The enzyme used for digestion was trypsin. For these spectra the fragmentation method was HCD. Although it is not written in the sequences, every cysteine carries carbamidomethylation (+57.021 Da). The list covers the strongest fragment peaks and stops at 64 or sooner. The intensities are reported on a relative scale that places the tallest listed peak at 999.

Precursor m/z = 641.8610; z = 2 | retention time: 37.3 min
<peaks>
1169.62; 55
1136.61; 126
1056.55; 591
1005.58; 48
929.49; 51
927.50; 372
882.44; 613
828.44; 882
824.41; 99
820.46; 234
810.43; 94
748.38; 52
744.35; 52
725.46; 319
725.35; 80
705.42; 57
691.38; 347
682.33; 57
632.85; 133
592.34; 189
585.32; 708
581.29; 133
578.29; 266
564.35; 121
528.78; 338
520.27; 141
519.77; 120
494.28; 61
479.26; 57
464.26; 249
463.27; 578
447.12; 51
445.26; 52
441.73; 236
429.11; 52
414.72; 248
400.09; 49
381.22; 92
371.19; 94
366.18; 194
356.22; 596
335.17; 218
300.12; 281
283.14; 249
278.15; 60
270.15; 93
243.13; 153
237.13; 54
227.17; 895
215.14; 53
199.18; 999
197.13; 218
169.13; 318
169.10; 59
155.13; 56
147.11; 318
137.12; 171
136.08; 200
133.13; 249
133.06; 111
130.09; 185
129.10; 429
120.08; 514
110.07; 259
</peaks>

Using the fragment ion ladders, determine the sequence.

The precursor sits at m/z 641.8610 with charge 2+, so the neutral mass is 1281.707 Da.

y series read C-terminus first; origin at water plus a proton (19.018):
y1 147.11: +128.09 = K
y2 278.15: +131.04 = M
y3 335.17: +57.02 = G
y4 463.27: +128.10 = K
y5 578.29: +115.02 = D
y6 691.38: +113.09 = L/I
y7 828.44: +137.06 = H
y8 927.50: +99.06 = V
y9 1056.55: +129.05 = E
y10 1169.62: +113.07 = L/I
From the final y ion to the full peptide (MH+): 113.09 = L/I

We read the b series from the N-terminus, starting from a proton (1.007):
b2 227.17: +226.16 = possibly L/I + L/I
b3 356.22: +129.05 = E
b5 592.34: +236.12 = a gap that fits H + V (order open)
b6 705.42: +113.08 = L/I
b7 820.46: +115.04 = D
b9 1005.58: +185.12 = a gap that fits G + K (order open)
b10 1136.61: +131.03 = M
Remaining mass between the last b ion and MH+ - H2O: 128.09 = K

The spectrum matches ILEVHIDKGMK, whose calculated mass is 1281.711 Da. The ladders do not distinguish L from I.

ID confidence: very high
Peaks accounted for:
- immonium H, 110.07
- y1-18, 129.10
- y1-17, 130.09
- y1, 147.11
- a2, 199.18
- int. LE-28, 215.14
- b2, 227.17
- int. VH, 237.13
- int. LE, 243.13
- y2, 278.15
- y3, 335.17
- b3, 356.22
- int. EVH, 366.18
- y7^2+, 414.72
- y4-18, 445.26
- y4, 463.27
- y8^2+, 464.26
- int. LEVH, 479.26
- y9-18^2+, 519.77
- y9-18^2+ iso1, 520.27
- y9^2+, 528.78
- a5, 564.35
- y5, 578.29
- y10^2+, 585.32
- b5, 592.34
- precursor-18^2+, 632.85
- y6, 691.38
- b6, 705.42
- y7-18, 810.43
- b7, 820.46
- y7, 828.44
- y8, 927.50
- b9, 1005.58
- y9, 1056.55
- b10, 1136.61
- y10, 1169.62